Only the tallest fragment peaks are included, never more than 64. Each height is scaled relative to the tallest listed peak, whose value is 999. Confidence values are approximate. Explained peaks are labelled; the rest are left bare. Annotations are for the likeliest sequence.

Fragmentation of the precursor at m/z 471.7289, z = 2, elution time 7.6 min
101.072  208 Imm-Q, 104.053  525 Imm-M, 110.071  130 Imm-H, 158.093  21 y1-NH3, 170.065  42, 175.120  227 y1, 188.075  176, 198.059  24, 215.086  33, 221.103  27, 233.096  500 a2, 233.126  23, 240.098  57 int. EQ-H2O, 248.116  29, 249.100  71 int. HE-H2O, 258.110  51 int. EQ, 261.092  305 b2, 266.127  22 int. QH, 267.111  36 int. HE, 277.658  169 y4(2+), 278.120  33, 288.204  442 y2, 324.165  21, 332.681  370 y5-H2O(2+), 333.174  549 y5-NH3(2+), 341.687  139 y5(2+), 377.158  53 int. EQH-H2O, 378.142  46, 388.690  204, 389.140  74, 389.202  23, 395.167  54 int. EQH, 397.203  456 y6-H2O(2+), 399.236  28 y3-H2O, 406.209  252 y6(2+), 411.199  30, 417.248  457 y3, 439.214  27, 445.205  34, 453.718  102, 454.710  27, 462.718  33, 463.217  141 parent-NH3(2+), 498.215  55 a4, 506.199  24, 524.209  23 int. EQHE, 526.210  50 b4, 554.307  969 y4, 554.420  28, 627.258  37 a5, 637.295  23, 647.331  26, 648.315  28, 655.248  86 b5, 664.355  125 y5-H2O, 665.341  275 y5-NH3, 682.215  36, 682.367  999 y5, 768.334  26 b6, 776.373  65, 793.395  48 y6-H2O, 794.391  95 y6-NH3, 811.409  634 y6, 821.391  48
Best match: MEQHELR
ID confidence: near certain
Calculated mass: 941.4389 Da; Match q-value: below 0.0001; Protein's organism: Nitratidesulfovibrio vulgaris; Precursor neutral mass: 941.443 Da; Order not fixed by the main ion series: none

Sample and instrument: The study's record names Nitratidesulfovibrio vulgaris str. Hildenborough and Methanococcus maripaludis S2. Conditions of this sample: material: whole cells; medium: CCMA medium, anaerobic, 37 °C; time: stationary phase. Proteins were digested with trypsin. For these measurements the instrument was Orbitrap Exploris 480 and fragmentation was done by HCD.